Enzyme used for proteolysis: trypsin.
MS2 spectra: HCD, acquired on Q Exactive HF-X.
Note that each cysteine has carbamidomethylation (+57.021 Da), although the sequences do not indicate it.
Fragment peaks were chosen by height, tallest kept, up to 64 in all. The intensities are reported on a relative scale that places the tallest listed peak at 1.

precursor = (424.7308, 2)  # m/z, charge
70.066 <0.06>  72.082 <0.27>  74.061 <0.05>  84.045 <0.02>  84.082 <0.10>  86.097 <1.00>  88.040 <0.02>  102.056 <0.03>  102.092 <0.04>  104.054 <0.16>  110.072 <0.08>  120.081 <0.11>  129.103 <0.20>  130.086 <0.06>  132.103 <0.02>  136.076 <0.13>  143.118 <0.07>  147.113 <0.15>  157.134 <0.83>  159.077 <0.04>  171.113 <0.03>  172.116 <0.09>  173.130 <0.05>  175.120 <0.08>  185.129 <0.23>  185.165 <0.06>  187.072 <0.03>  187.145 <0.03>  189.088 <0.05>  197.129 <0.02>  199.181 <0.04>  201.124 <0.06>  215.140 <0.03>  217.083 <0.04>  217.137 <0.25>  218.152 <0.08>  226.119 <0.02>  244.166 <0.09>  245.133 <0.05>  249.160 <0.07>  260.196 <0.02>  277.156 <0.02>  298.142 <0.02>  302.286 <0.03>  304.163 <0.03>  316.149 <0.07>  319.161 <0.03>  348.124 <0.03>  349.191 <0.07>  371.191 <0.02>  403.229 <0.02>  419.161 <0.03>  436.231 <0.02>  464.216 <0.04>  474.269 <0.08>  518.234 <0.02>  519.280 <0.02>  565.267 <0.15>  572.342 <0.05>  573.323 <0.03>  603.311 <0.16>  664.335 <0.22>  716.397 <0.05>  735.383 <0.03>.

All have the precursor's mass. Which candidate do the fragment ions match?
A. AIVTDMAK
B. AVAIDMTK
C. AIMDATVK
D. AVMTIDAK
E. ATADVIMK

A, peptide AIVTDMAK. Tally of matched b and y ions: 7 for A, 3 for B, 3 for C, 3 for D and 1 for E.

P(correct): 99%
Explained peaks:
72.082 imm. V
74.061 imm. T
84.082 imm. K-17
86.097 imm. L/I
88.040 imm. D
104.054 imm. M
129.103 y1-18
130.086 y1-17
147.113 y1
157.134 a2
185.129 b2
189.088 int(TD-28)
201.124 y2-17
217.083 int(TD)
218.152 y2
298.142 int(VTD-18)
316.149 int(VTD)
348.124 int(TDM)
349.191 y3
419.161 int(TDMA)
464.216 y4
565.267 y5
664.335 y6